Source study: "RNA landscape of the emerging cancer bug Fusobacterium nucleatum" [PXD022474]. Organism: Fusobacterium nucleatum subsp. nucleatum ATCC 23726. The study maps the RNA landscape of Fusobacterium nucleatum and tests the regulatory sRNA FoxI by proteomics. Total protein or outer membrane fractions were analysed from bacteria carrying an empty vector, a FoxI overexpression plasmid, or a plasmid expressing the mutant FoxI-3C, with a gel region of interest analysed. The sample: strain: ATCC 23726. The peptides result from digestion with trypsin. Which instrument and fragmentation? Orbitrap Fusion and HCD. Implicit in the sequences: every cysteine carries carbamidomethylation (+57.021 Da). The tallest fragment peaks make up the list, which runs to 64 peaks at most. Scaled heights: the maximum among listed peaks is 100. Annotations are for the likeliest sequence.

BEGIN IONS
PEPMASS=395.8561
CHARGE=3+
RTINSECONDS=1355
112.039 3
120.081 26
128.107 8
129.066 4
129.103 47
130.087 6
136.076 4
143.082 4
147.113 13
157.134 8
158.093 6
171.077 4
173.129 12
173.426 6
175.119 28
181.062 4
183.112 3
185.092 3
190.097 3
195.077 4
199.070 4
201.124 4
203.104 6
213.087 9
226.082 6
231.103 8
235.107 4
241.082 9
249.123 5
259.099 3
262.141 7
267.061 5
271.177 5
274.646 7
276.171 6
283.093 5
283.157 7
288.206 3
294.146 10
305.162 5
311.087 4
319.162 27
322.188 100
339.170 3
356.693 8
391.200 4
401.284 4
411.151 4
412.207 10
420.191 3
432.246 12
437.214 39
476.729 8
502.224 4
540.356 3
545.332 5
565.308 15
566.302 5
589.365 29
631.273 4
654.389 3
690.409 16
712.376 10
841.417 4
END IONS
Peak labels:
120.081 → imm(F)
158.093 → y1-NH3
175.119 → y1
199.070 → b2-NH3
274.646 → y4-NH3++
276.171 → int(FK)
283.157 → y4++
305.162 → y2-NH3
322.188 → y2
356.693 → y5++
391.200 → int(FKD)
412.207 → y6-H2O++
420.191 → y3-NH3
437.214 → y3
476.729 → y7-H2O++
565.308 → y4
712.376 → y5
841.417 → y6
Best candidate: NTEEFKDFR (very strong, 99%)
Chemical formula: C52H76N14O18; Calculated monoisotopic mass: 1184.5462 Da; Mass error: +0.2 ppm; Matched intensity: 45%; Protein's organism: Fusobacterium nucleatum; Observed mass: 1184.546 Da; Order not fixed by the main ion series: N1-E3